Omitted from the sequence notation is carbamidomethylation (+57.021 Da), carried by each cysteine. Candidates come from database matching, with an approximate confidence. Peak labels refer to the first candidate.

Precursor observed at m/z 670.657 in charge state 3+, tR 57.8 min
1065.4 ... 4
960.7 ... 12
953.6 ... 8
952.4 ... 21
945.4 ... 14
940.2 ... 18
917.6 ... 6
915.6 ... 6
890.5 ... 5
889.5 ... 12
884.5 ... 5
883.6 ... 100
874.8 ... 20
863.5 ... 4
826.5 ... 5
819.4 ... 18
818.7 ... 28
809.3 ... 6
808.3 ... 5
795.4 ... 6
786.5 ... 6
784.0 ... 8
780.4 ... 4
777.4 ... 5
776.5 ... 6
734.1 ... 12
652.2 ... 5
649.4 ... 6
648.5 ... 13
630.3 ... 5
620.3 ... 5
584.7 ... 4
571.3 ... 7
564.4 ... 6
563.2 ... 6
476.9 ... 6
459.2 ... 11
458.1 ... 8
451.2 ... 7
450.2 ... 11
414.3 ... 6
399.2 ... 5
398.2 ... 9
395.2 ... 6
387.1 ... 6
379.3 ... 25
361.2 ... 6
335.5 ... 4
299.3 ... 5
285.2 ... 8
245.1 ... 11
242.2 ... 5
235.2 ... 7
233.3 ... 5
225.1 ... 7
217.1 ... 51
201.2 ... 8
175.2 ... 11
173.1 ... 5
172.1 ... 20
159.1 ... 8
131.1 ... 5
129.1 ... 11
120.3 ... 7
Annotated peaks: no assignments
Sequence: no reliable match
Neutral mass: 2008.949 Da

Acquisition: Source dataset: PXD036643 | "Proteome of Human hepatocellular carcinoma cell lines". Species of origin: Homo sapiens. The sample: run type: fraction series; strain: HCCLM3; material: cultured cells; health: hepatocellular carcinoma; medium: DMEM with 10% fetal bovine serum; extract: whole-cell lysate tryptic peptides, high-pH reversed-phase fractionated; fraction: 1. Proteins were proteolysed with trypsin. Instrument: Q Exactive HF, HCD. Expect fragment mass errors of up to 0.5 m/z.